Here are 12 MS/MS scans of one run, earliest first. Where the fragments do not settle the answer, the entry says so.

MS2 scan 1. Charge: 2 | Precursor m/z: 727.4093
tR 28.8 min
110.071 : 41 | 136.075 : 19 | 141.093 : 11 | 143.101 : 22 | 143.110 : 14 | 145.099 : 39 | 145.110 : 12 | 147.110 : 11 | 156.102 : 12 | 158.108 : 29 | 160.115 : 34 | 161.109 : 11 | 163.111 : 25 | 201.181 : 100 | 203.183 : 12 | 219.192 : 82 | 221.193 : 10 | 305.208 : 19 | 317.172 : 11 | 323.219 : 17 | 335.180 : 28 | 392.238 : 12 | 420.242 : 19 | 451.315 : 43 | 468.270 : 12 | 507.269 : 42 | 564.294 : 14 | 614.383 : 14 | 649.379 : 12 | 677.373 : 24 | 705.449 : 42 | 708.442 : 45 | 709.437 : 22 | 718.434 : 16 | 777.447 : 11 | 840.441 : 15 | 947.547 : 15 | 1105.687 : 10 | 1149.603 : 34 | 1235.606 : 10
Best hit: [+304.2054]-SDGIYYK[+304.2054]
Probability correct: 99%
Precursor mass error: -2.3 ppm
Intensity explained: 23%
Protein match: Uncharacterized protein (C7M84_011683, A0A3R7Q6X2)
Species: Penaeus vannamei
Assignments:
110.071 : 41 <none> | 136.075 : 19 <immonium Y> | 141.093 : 11 <none> | 143.101 : 22 <none> | 143.110 : 14 <none> | 145.099 : 39 <none> | 145.110 : 12 <none> | 147.110 : 11 <none> | 156.102 : 12 <none> | 158.108 : 29 <none> | 160.115 : 34 <none> | 161.109 : 11 <none> | 163.111 : 25 <none> | 201.181 : 100 <none> | 203.183 : 12 <none> | 219.192 : 82 <none> | 221.193 : 10 <none> | 305.208 : 19 <none> | 317.172 : 11 <none> | 323.219 : 17 <none> | 335.180 : 28 <none> | 392.238 : 12 <b1> | 420.242 : 19 <none> | 451.315 : 43 <y1> | 468.270 : 12 <none> | 507.269 : 42 <b2> | 564.294 : 14 <b3> | 614.383 : 14 <y2> | 649.379 : 12 <a4> | 677.373 : 24 <b4> | 705.449 : 42 <none> | 708.442 : 45 <none> | 709.437 : 22 <none> | 718.434 : 16 <none> | 777.447 : 11 <y3> | 840.441 : 15 <b5> | 947.547 : 15 <y5> | 1105.687 : 10 <none> | 1149.603 : 34 <none> | 1235.606 : 10 <none>

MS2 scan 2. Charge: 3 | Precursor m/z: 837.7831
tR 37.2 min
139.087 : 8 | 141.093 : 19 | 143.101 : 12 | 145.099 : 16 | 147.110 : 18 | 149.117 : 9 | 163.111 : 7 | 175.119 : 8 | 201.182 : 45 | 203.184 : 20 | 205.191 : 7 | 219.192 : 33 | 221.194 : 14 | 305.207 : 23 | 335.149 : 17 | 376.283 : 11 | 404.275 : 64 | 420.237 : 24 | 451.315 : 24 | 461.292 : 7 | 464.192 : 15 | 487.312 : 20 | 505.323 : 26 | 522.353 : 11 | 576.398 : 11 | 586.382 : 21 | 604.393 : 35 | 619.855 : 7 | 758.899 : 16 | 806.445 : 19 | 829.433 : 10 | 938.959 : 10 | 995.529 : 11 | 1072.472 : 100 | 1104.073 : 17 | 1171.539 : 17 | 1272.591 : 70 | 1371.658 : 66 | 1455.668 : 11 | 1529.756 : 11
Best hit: [+304.2054]-DAWK[+304.2054]EYDAC[+57.0215]ELAK[+304.2054]
Probability correct: 90%
Precursor mass error: +1.2 ppm
Intensity explained: 13%
Protein match: S-formylglutathione hydrolase (C7M84_002158, A0A3R7QHJ7)
Species: Penaeus vannamei
Assignments:
139.087 : 8 <none> | 141.093 : 19 <none> | 143.101 : 12 <none> | 145.099 : 16 <none> | 147.110 : 18 <none> | 149.117 : 9 <none> | 163.111 : 7 <none> | 175.119 : 8 <none> | 201.182 : 45 <none> | 203.184 : 20 <none> | 205.191 : 7 <none> | 219.192 : 33 <none> | 221.194 : 14 <none> | 305.207 : 23 <none> | 335.149 : 17 <none> | 376.283 : 11 <none> | 404.275 : 64 <none> | 420.237 : 24 <b1> | 451.315 : 24 <y1> | 461.292 : 7 <none> | 464.192 : 15 <none> | 487.312 : 20 <none> | 505.323 : 26 <y2-NH3> | 522.353 : 11 <y2> | 576.398 : 11 <none> | 586.382 : 21 <none> | 604.393 : 35 <none> | 619.855 : 7 <b5^2+> | 758.899 : 16 <b7^2+> | 806.445 : 19 <none> | 829.433 : 10 <none> | 938.959 : 10 <b10^2+> | 995.529 : 11 <none> | 1072.472 : 100 <none> | 1104.073 : 17 <none> | 1171.539 : 17 <none> | 1272.591 : 70 <none> | 1371.658 : 66 <none> | 1455.668 : 11 <none> | 1529.756 : 11 <none>

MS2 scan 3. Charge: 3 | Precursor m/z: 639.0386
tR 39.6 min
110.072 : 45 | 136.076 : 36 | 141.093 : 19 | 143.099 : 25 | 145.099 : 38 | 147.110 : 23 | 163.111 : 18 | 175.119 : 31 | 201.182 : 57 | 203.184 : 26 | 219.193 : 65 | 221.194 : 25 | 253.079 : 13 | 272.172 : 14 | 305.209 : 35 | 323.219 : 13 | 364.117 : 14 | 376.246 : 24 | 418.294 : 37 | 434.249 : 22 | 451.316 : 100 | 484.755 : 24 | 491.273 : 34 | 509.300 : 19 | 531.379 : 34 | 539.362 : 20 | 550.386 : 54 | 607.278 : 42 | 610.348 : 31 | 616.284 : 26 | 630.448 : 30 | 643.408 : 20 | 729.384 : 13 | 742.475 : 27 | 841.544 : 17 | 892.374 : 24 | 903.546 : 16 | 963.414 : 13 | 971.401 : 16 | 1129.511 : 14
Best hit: [+304.2054]-LLVSGETM[+15.9949]DVVK[+304.2054]
Probability correct: 99%
Precursor mass error: -0.9 ppm
Intensity explained: 28%
Protein match: AP-2 complex subunit alpha (C7M84_007735, A0A423TBL1)
Species: Penaeus vannamei
Assignments:
110.072 : 45 <none> | 136.076 : 36 <none> | 141.093 : 19 <none> | 143.099 : 25 <none> | 145.099 : 38 <none> | 147.110 : 23 <none> | 163.111 : 18 <none> | 175.119 : 31 <none> | 201.182 : 57 <none> | 203.184 : 26 <none> | 219.193 : 65 <none> | 221.194 : 25 <none> | 253.079 : 13 <none> | 272.172 : 14 <none> | 305.209 : 35 <tag ion> | 323.219 : 13 <none> | 364.117 : 14 <internal TM[+15.9949]D> | 376.246 : 24 <none> | 418.294 : 37 <b1> | 434.249 : 22 <none> | 451.316 : 100 <y1> | 484.755 : 24 <none> | 491.273 : 34 <none> | 509.300 : 19 <none> | 531.379 : 34 <b2> | 539.362 : 20 <none> | 550.386 : 54 <y2> | 607.278 : 42 <none> | 610.348 : 31 <none> | 616.284 : 26 <none> | 630.448 : 30 <b3> | 643.408 : 20 <none> | 729.384 : 13 <none> | 742.475 : 27 <none> | 841.544 : 17 <none> | 892.374 : 24 <none> | 903.546 : 16 <b6> | 963.414 : 13 <none> | 971.401 : 16 <none> | 1129.511 : 14 <none>

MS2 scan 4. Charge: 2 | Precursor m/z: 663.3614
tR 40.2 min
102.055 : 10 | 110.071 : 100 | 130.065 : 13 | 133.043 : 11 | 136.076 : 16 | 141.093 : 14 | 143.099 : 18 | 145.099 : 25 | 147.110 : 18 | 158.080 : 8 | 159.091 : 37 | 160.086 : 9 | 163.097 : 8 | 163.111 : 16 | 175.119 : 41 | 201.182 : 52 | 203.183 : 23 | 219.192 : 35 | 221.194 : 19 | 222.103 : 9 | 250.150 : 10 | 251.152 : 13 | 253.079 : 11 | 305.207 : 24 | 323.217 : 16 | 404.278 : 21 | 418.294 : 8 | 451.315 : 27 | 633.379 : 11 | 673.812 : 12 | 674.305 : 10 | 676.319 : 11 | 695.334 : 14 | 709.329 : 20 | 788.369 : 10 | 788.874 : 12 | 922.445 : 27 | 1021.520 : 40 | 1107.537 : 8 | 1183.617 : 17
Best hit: [+304.2054]-VC[+57.0215]ETLMIR
Probability correct: 90%
Precursor mass error: -5.1 ppm
Intensity explained: 15%
Protein match: Putative dolichyldiphosphatase 1-like (C7M84_014982, A0A423SRV6)
Species: Penaeus vannamei
Assignments:
102.055 : 10 <immonium E> | 110.071 : 100 <none> | 130.065 : 13 <none> | 133.043 : 11 <immonium C(cam)> | 136.076 : 16 <none> | 141.093 : 14 <none> | 143.099 : 18 <none> | 145.099 : 25 <none> | 147.110 : 18 <none> | 158.080 : 8 <none> | 159.091 : 37 <none> | 160.086 : 9 <none> | 163.097 : 8 <none> | 163.111 : 16 <none> | 175.119 : 41 <y1> | 201.182 : 52 <none> | 203.183 : 23 <none> | 219.192 : 35 <none> | 221.194 : 19 <none> | 222.103 : 9 <none> | 250.150 : 10 <none> | 251.152 : 13 <none> | 253.079 : 11 <none> | 305.207 : 24 <none> | 323.217 : 16 <none> | 404.278 : 21 <b1> | 418.294 : 8 <none> | 451.315 : 27 <none> | 633.379 : 11 <y5> | 673.812 : 12 <none> | 674.305 : 10 <none> | 676.319 : 11 <none> | 695.334 : 14 <none> | 709.329 : 20 <none> | 788.369 : 10 <none> | 788.874 : 12 <none> | 922.445 : 27 <y7> | 1021.520 : 40 <none> | 1107.537 : 8 <none> | 1183.617 : 17 <none>

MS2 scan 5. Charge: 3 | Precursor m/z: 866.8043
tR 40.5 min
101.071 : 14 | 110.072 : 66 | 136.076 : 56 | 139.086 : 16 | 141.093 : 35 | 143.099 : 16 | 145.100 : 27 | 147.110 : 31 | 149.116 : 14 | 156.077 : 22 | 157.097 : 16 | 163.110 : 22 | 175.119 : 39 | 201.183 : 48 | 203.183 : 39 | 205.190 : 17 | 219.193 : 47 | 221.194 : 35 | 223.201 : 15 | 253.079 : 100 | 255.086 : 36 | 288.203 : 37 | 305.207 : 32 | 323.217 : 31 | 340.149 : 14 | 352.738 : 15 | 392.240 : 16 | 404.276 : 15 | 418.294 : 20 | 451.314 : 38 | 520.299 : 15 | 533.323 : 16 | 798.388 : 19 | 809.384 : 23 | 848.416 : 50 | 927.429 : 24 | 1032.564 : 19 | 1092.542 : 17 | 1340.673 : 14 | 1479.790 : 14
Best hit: [+304.2054]-LDGTQVGGIIGYEGDDK[+304.2054]PR
Probability correct: 90%
Precursor mass error: +0.0 ppm
Intensity explained: 17%
Protein match: EGF-like domain-containing protein (C7M84_006123, A0A423TFW8)
Species: Penaeus vannamei
Assignments:
101.071 : 14 <immonium Q> | 110.072 : 66 <none> | 136.076 : 56 <immonium Y> | 139.086 : 16 <none> | 141.093 : 35 <none> | 143.099 : 16 <none> | 145.100 : 27 <none> | 147.110 : 31 <none> | 149.116 : 14 <none> | 156.077 : 22 <none> | 157.097 : 16 <none> | 163.110 : 22 <none> | 175.119 : 39 <y1> | 201.183 : 48 <none> | 203.183 : 39 <none> | 205.190 : 17 <none> | 219.193 : 47 <none> | 221.194 : 35 <none> | 223.201 : 15 <none> | 253.079 : 100 <none> | 255.086 : 36 <none> | 288.203 : 37 <none> | 305.207 : 32 <none> | 323.217 : 31 <none> | 340.149 : 14 <none> | 352.738 : 15 <y3^2+> | 392.240 : 16 <none> | 404.276 : 15 <none> | 418.294 : 20 <b1> | 451.314 : 38 <none> | 520.299 : 15 <none> | 533.323 : 16 <b2> | 798.388 : 19 <none> | 809.384 : 23 <none> | 848.416 : 50 <none> | 927.429 : 24 <none> | 1032.564 : 19 <b8> | 1092.542 : 17 <none> | 1340.673 : 14 <y9> | 1479.790 : 14 <none>

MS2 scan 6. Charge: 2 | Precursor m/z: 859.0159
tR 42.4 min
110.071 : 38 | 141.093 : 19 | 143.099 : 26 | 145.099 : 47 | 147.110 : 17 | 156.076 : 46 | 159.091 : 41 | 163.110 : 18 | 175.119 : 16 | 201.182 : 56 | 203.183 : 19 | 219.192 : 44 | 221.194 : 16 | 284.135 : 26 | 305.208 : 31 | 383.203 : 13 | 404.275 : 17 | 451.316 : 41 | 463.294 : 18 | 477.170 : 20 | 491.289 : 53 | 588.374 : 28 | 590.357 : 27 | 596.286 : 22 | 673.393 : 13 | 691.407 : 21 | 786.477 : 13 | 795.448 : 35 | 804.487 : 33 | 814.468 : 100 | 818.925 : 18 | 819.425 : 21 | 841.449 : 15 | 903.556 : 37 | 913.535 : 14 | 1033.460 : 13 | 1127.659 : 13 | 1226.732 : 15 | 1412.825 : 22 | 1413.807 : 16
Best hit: [+304.2054]-WVTLVPEHK[+304.2054]
Probability correct: 99%
Precursor mass error: -0.7 ppm
Intensity explained: 49%
Protein match: Prolyl endopeptidase (C7M84_022428, A0A423U6S1)
Species: Penaeus vannamei
Assignments:
110.071 : 38 <immonium H> | 141.093 : 19 <none> | 143.099 : 26 <none> | 145.099 : 47 <none> | 147.110 : 17 <none> | 156.076 : 46 <none> | 159.091 : 41 <immonium W> | 163.110 : 18 <none> | 175.119 : 16 <none> | 201.182 : 56 <none> | 203.183 : 19 <none> | 219.192 : 44 <none> | 221.194 : 16 <none> | 284.135 : 26 <none> | 305.208 : 31 <tag ion> | 383.203 : 13 <none> | 404.275 : 17 <none> | 451.316 : 41 <y1> | 463.294 : 18 <a1> | 477.170 : 20 <none> | 491.289 : 53 <b1> | 588.374 : 28 <y2> | 590.357 : 27 <b2> | 596.286 : 22 <none> | 673.393 : 13 <b3-H2O> | 691.407 : 21 <b3> | 786.477 : 13 <b4-H2O> | 795.448 : 35 <none> | 804.487 : 33 <b4> | 814.468 : 100 <y4> | 818.925 : 18 <none> | 819.425 : 21 <none> | 841.449 : 15 <none> | 903.556 : 37 <b5> | 913.535 : 14 <y5> | 1033.460 : 13 <none> | 1127.659 : 13 <y7> | 1226.732 : 15 <y8> | 1412.825 : 22 <none> | 1413.807 : 16 <none>

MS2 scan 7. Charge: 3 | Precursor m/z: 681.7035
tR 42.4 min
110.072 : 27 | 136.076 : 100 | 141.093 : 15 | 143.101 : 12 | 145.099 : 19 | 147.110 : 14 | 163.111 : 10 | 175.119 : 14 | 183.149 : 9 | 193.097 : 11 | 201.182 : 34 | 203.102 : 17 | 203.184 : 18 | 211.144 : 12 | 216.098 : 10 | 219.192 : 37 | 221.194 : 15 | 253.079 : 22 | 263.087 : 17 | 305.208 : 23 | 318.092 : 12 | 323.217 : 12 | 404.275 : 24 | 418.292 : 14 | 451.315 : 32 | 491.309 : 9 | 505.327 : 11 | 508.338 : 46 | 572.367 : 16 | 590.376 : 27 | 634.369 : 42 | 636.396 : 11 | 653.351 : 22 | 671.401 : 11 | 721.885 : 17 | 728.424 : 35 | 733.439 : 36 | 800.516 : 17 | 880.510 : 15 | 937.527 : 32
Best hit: [+304.2054]-SIEVFGYSQGYGK[+304.2054]
Probability correct: 99%
Precursor mass error: -2.3 ppm
Intensity explained: 43%
Protein match: Sex-regulated protein janus-A (C7M84_017359, A0A3R7PFF9)
Species: Penaeus vannamei
Assignments:
110.072 : 27 <none> | 136.076 : 100 <immonium Y> | 141.093 : 15 <none> | 143.101 : 12 <none> | 145.099 : 19 <none> | 147.110 : 14 <none> | 163.111 : 10 <none> | 175.119 : 14 <none> | 183.149 : 9 <none> | 193.097 : 11 <none> | 201.182 : 34 <none> | 203.102 : 17 <none> | 203.184 : 18 <none> | 211.144 : 12 <none> | 216.098 : 10 <internal SQ> | 219.192 : 37 <none> | 221.194 : 15 <none> | 253.079 : 22 <none> | 263.087 : 17 <none> | 305.208 : 23 <none> | 318.092 : 12 <none> | 323.217 : 12 <none> | 404.275 : 24 <none> | 418.292 : 14 <none> | 451.315 : 32 <y1> | 491.309 : 9 <y2-NH3> | 505.327 : 11 <b2> | 508.338 : 46 <y2> | 572.367 : 16 <none> | 590.376 : 27 <none> | 634.369 : 42 <b3> | 636.396 : 11 <none> | 653.351 : 22 <none> | 671.401 : 11 <y3> | 721.885 : 17 <none> | 728.424 : 35 <y4> | 733.439 : 36 <b4> | 800.516 : 17 <none> | 880.510 : 15 <b5> | 937.527 : 32 <b6>

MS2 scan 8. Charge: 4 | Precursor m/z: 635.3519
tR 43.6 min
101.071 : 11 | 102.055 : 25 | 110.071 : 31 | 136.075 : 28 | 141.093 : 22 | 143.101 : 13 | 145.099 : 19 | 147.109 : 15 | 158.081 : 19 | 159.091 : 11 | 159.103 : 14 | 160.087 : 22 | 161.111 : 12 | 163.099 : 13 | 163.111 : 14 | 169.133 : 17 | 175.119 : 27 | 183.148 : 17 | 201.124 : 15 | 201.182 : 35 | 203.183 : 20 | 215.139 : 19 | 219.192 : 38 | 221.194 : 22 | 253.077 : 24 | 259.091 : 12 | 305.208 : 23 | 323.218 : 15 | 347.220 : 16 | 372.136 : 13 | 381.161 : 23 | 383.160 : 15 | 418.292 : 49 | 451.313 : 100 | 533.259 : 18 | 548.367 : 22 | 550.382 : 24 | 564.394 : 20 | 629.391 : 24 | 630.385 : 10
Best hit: [+304.2054]-AAEEESAEALQQSNLLVK[+304.2054]
Probability correct: 60%
Assignments:
101.071 : 11 <immonium Q> | 102.055 : 25 <immonium E> | 110.071 : 31 <none> | 136.075 : 28 <none> | 141.093 : 22 <none> | 143.101 : 13 <none> | 145.099 : 19 <none> | 147.109 : 15 <none> | 158.081 : 19 <none> | 159.091 : 11 <none> | 159.103 : 14 <none> | 160.087 : 22 <none> | 161.111 : 12 <none> | 163.099 : 13 <none> | 163.111 : 14 <none> | 169.133 : 17 <none> | 175.119 : 27 <none> | 183.148 : 17 <none> | 201.124 : 15 <none> | 201.182 : 35 <none> | 203.183 : 20 <none> | 215.139 : 19 <none> | 219.192 : 38 <none> | 221.194 : 22 <none> | 253.077 : 24 <none> | 259.091 : 12 <none> | 305.208 : 23 <none> | 323.218 : 15 <none> | 347.220 : 16 <none> | 372.136 : 13 <none> | 381.161 : 23 <none> | 383.160 : 15 <none> | 418.292 : 49 <none> | 451.313 : 100 <y1> | 533.259 : 18 <none> | 548.367 : 22 <none> | 550.382 : 24 <y2> | 564.394 : 20 <none> | 629.391 : 24 <none> | 630.385 : 10 <none>

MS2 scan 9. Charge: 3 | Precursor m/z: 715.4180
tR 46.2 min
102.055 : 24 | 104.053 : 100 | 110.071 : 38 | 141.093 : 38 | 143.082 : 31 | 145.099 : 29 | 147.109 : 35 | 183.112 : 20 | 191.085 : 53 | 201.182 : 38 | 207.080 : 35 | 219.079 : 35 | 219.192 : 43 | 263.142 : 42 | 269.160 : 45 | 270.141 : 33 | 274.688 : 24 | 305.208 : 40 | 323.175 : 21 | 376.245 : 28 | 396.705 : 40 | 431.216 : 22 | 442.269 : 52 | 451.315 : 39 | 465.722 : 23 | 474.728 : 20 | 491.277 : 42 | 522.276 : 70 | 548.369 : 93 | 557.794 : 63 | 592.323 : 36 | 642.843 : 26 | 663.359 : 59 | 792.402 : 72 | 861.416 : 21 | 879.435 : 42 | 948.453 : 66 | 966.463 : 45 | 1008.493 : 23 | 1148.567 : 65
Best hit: [+304.2054]-HPELFDALGIAQPK[+304.2054]
Probability correct: 90%
Precursor mass error: +3.3 ppm
Intensity explained: 26%
Protein match: AAA+ ATPase domain-containing protein (C7M84_003186, A0A3R7MCD0)
Species: Penaeus vannamei
Assignments:
102.055 : 24 <immonium E> | 104.053 : 100 <none> | 110.071 : 38 <immonium H> | 141.093 : 38 <none> | 143.082 : 31 <none> | 145.099 : 29 <none> | 147.109 : 35 <none> | 183.112 : 20 <none> | 191.085 : 53 <none> | 201.182 : 38 <none> | 207.080 : 35 <none> | 219.079 : 35 <none> | 219.192 : 43 <none> | 263.142 : 42 <none> | 269.160 : 45 <none> | 270.141 : 33 <none> | 274.688 : 24 <y2^2+> | 305.208 : 40 <none> | 323.175 : 21 <none> | 376.245 : 28 <none> | 396.705 : 40 <none> | 431.216 : 22 <none> | 442.269 : 52 <b1> | 451.315 : 39 <y1> | 465.722 : 23 <none> | 474.728 : 20 <none> | 491.277 : 42 <none> | 522.276 : 70 <b6^2+> | 548.369 : 93 <y2> | 557.794 : 63 <b7^2+> | 592.323 : 36 <none> | 642.843 : 26 <b9^2+> | 663.359 : 59 <none> | 792.402 : 72 <none> | 861.416 : 21 <none> | 879.435 : 42 <none> | 948.453 : 66 <none> | 966.463 : 45 <none> | 1008.493 : 23 <none> | 1148.567 : 65 <none>

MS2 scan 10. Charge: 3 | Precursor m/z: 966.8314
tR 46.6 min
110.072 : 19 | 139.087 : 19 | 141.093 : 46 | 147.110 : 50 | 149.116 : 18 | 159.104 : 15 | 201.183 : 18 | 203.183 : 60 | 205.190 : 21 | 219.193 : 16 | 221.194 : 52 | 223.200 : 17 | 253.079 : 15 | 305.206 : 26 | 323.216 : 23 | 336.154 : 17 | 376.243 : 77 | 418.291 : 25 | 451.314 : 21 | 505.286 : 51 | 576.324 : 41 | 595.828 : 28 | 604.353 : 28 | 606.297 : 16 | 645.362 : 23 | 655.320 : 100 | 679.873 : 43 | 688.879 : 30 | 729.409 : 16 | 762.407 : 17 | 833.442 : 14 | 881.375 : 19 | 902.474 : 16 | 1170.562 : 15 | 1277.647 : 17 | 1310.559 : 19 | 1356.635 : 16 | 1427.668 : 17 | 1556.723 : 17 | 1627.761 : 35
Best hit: [+304.2054]-IRVEEMAGVSVLSGGEVGGTMSEGSR
Probability correct: 60%
Assignments:
110.072 : 19 <none> | 139.087 : 19 <none> | 141.093 : 46 <none> | 147.110 : 50 <none> | 149.116 : 18 <none> | 159.104 : 15 <none> | 201.183 : 18 <none> | 203.183 : 60 <none> | 205.190 : 21 <none> | 219.193 : 16 <none> | 221.194 : 52 <none> | 223.200 : 17 <none> | 253.079 : 15 <none> | 305.206 : 26 <none> | 323.216 : 23 <none> | 336.154 : 17 <none> | 376.243 : 77 <none> | 418.291 : 25 <b1> | 451.314 : 21 <none> | 505.286 : 51 <none> | 576.324 : 41 <none> | 595.828 : 28 <b8^2+> | 604.353 : 28 <none> | 606.297 : 16 <none> | 645.362 : 23 <b9^2+> | 655.320 : 100 <none> | 679.873 : 43 <b10-H2O^2+> | 688.879 : 30 <b10^2+> | 729.409 : 16 <b11-H2O^2+> | 762.407 : 17 <none> | 833.442 : 14 <none> | 881.375 : 19 <y9> | 902.474 : 16 <none> | 1170.562 : 15 <none> | 1277.647 : 17 <none> | 1310.559 : 19 <y14> | 1356.635 : 16 <none> | 1427.668 : 17 <none> | 1556.723 : 17 <none> | 1627.761 : 35 <none>

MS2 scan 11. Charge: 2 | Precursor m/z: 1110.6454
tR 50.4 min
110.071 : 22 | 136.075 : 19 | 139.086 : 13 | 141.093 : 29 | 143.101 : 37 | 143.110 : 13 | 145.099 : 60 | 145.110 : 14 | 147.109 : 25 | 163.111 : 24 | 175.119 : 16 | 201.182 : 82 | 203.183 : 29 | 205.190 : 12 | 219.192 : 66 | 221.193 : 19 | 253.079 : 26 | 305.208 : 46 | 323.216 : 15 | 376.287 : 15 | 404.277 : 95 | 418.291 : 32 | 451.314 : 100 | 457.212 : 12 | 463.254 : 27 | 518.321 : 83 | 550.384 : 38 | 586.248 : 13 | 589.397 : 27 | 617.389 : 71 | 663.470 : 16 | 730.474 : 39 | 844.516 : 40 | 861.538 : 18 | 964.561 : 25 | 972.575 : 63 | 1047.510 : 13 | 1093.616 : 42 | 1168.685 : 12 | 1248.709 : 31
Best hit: [+304.2054]-VNVLNQPVMEEIVK[+304.2054]
Probability correct: 99%
Precursor mass error: -2.1 ppm
Intensity explained: 48%
Assignments:
110.071 : 22 <none> | 136.075 : 19 <none> | 139.086 : 13 <none> | 141.093 : 29 <none> | 143.101 : 37 <none> | 143.110 : 13 <none> | 145.099 : 60 <none> | 145.110 : 14 <none> | 147.109 : 25 <none> | 163.111 : 24 <none> | 175.119 : 16 <none> | 201.182 : 82 <none> | 203.183 : 29 <none> | 205.190 : 12 <none> | 219.192 : 66 <none> | 221.193 : 19 <none> | 253.079 : 26 <none> | 305.208 : 46 <none> | 323.216 : 15 <none> | 376.287 : 15 <a1> | 404.277 : 95 <b1> | 418.291 : 32 <none> | 451.314 : 100 <y1> | 457.212 : 12 <internal PVME> | 463.254 : 27 <none> | 518.321 : 83 <b2> | 550.384 : 38 <y2> | 586.248 : 13 <internal PVMEE> | 589.397 : 27 <a3> | 617.389 : 71 <b3> | 663.470 : 16 <y3> | 730.474 : 39 <b4> | 844.516 : 40 <b5> | 861.538 : 18 <none> | 964.561 : 25 <none> | 972.575 : 63 <b6> | 1047.510 : 13 <none> | 1093.616 : 42 <none> | 1168.685 : 12 <b8> | 1248.709 : 31 <y8>

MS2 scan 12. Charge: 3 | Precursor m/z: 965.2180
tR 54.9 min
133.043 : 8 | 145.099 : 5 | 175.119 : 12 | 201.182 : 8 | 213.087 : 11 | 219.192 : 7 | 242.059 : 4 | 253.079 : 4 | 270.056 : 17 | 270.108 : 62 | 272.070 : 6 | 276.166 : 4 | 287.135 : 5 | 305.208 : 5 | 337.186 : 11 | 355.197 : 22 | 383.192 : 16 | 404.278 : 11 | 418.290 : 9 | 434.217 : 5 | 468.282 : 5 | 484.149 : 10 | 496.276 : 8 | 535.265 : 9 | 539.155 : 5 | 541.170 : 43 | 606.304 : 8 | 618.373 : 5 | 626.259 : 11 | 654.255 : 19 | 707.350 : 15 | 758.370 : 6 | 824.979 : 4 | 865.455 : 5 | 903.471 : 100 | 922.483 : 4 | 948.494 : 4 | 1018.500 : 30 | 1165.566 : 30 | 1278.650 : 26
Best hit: [+304.2054]-VVDGVAVVSDK[+304.2054]VVEGAAVVSETR
Probability correct: 90%
Precursor mass error: -2.1 ppm
Intensity explained: 11%
Protein match: Sodium/glucose cotransporter 4 (C7M84_022026, A0A423UBD4)
Species: Penaeus vannamei
Assignments:
133.043 : 8 <none> | 145.099 : 5 <none> | 175.119 : 12 <y1> | 201.182 : 8 <none> | 213.087 : 11 <none> | 219.192 : 7 <none> | 242.059 : 4 <none> | 253.079 : 4 <none> | 270.056 : 17 <none> | 270.108 : 62 <none> | 272.070 : 6 <none> | 276.166 : 4 <y2> | 287.135 : 5 <none> | 305.208 : 5 <none> | 337.186 : 11 <none> | 355.197 : 22 <none> | 383.192 : 16 <none> | 404.278 : 11 <b1> | 418.290 : 9 <none> | 434.217 : 5 <none> | 468.282 : 5 <none> | 484.149 : 10 <none> | 496.276 : 8 <none> | 535.265 : 9 <none> | 539.155 : 5 <none> | 541.170 : 43 <none> | 606.304 : 8 <none> | 618.373 : 5 <b3> | 626.259 : 11 <none> | 654.255 : 19 <none> | 707.350 : 15 <none> | 758.370 : 6 <none> | 824.979 : 4 <y13^2+> | 865.455 : 5 <none> | 903.471 : 100 <none> | 922.483 : 4 <none> | 948.494 : 4 <none> | 1018.500 : 30 <y10> | 1165.566 : 30 <none> | 1278.650 : 26 <none>

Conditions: Derived from Penaeus vannamei. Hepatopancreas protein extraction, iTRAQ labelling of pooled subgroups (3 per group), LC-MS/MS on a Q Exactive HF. Sample conditions: material: hepatopancreas; treatment: white spot syndrome virus infection; time: 12 h post infection. Protease used: trypsin. Instrument | Q Exactive HF.